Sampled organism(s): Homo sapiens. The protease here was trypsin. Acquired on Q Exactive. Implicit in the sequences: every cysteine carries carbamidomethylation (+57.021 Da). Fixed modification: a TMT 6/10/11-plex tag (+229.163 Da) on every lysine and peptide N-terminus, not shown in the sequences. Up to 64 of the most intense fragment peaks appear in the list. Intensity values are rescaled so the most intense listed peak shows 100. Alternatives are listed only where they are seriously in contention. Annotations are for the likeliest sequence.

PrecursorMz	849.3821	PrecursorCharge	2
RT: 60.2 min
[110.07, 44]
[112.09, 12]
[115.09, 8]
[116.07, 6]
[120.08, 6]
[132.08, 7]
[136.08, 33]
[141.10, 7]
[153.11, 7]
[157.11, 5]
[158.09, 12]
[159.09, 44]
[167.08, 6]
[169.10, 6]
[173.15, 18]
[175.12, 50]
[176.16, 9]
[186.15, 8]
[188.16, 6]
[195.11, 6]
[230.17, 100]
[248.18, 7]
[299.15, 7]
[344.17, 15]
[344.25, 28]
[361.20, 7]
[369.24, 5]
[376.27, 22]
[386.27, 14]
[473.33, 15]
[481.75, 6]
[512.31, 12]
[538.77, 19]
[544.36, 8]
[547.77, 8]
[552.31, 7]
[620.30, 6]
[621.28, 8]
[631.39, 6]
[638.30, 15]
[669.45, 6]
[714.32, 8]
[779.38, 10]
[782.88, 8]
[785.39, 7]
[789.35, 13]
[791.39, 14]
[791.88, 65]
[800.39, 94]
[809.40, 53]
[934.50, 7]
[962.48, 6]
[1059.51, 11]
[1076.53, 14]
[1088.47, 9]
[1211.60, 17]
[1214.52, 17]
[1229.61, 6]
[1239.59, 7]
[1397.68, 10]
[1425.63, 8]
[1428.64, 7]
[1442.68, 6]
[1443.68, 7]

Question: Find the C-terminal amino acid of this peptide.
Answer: The residue is arginine (R).

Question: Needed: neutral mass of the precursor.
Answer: M = (m/z − 1.00728) × 2 = 1696.750 Da.

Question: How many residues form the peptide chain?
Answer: It contains 11 residues.

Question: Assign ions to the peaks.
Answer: 175.12: y1+, 361.20: y2+, 638.30: y4+, 1088.47: y8+, 386.27: b1+, 157.11: y1-H2O+, 158.09: y1-NH3+, 344.17: y2-NH3+, 621.28: y4-NH3+, 1214.52: y10-H3PO4+, 512.31: b3-H3PO4+, 962.48: b7-H3PO4+, 481.75: b7-H3PO4++, 1076.53: b8-H3PO4+, 538.77: b8-H3PO4++, 1239.59: b9-H3PO4+, 620.30: b9-H3PO4++, 800.39: precursor-H3PO4++, 112.09: imm R-NH3, 120.08: imm F, 136.08: imm Y, 159.09: imm W, 230.17: intact tag

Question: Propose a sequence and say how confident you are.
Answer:
1. RGS[Phospho]FSSENYWR: 95%

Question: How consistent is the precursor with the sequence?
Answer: The calculated m/z comes out at 849.3854, for an error of -3.8 ppm.